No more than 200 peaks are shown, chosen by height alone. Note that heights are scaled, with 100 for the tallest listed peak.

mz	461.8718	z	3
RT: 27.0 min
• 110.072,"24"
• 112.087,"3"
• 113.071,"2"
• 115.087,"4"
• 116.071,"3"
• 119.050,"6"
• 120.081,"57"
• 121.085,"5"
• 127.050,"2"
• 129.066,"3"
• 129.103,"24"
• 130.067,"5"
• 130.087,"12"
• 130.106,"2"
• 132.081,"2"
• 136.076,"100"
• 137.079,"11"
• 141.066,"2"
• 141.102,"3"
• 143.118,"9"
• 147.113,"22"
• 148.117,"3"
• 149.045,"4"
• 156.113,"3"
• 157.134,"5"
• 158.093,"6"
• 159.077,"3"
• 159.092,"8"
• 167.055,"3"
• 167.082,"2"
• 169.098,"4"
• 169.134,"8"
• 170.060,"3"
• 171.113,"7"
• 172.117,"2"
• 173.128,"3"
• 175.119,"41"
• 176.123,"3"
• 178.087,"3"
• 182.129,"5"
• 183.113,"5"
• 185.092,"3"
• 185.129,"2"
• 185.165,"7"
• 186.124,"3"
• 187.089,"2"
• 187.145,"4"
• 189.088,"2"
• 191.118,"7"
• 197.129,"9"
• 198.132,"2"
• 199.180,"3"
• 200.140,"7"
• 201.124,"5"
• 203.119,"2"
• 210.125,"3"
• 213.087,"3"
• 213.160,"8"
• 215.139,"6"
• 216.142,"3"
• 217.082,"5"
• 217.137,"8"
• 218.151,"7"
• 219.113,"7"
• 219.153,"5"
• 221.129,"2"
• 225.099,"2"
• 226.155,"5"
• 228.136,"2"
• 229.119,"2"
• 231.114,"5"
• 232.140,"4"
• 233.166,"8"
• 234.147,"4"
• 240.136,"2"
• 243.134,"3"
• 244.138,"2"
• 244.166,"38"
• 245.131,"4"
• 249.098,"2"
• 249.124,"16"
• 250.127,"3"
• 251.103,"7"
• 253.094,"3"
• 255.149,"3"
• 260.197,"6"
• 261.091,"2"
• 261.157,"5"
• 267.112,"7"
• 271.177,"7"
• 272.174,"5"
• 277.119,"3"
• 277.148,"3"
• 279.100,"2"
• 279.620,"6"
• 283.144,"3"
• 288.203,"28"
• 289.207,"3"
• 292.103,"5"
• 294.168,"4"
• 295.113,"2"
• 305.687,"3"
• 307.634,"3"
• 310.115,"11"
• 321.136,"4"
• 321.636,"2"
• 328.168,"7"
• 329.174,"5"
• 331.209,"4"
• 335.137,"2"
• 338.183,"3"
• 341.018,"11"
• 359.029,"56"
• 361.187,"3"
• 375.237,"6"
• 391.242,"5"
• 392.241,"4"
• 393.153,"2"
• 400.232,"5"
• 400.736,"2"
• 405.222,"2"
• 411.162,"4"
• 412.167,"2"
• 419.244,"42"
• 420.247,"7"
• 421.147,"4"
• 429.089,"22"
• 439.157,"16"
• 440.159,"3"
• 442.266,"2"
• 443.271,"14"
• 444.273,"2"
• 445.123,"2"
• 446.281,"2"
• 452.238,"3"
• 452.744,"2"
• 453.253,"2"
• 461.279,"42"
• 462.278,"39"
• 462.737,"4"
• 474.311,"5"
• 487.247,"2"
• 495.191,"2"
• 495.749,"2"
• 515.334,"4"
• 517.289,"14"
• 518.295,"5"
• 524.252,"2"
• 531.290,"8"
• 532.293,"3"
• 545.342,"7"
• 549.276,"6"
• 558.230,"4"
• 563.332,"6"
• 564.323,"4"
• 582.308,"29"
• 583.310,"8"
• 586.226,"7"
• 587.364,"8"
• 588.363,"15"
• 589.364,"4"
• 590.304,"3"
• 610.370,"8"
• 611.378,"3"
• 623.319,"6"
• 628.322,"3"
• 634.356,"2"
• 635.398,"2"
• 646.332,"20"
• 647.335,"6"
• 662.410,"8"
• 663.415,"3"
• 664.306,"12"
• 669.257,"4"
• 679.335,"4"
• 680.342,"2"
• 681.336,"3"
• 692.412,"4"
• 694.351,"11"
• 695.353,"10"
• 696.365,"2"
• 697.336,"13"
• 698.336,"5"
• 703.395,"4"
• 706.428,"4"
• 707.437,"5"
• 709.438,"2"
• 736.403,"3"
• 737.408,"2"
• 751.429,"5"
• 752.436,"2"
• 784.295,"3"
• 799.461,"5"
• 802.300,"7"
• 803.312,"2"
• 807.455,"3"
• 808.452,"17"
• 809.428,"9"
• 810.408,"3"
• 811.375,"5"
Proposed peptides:
1. GDHEFTDYMIR, confident
PTMs: none
Precursor mass error: +0.8 ppm
Share of listed intensity explained: 32%
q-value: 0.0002
Protein: Cap-specific mRNA (nucleoside-2'-O-)-methyltransferase 1 (CMTR1, Q8N1G2)
Residues: 488-498
Organism: Homo sapiens
Neutral mass: 1382.594 Da
Residues the ladder does not order: G1-H3
Ions assigned: [(175.119, "y1"), (288.203, "y2"), (419.244, "y3"), (210.125, "y3^2"), (582.308, "y4"), (697.336, "y5"), (310.115, "b3"), (439.157, "b4"), (586.226, "b5"), (802.300, "b7"), (158.093, "y1-NH3"), (271.177, "y2-NH3"), (283.144, "y4-NH3^2"), (292.103, "b3-H2O"), (421.147, "b4-H2O"), (669.257, "b6-H2O"), (335.137, "b6-H2O^2"), (784.295, "b7-H2O"), (411.162, "a4"), (558.230, "a5"), (110.072, "imm. H"), (112.087, "imm. R-NH3"), (120.081, "imm. F"), (136.076, "imm. Y"), (121.085, "imm. F+i"), (137.079, "imm. Y+i"), (176.123, "y1+i"), (289.207, "y2+i"), (412.167, "a4+i"), (420.247, "y3+i"), (440.159, "b4+i"), (583.310, "y4+i"), (698.336, "y5+i")]

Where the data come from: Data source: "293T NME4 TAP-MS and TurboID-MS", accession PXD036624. Species of origin: Homo sapiens. Sample conditions: strain: HEK293T; material: cells; treatment: bait: NME4. The sample was digested using trypsin. MS instrument: Q Exactive HF | fragmentation: HCD.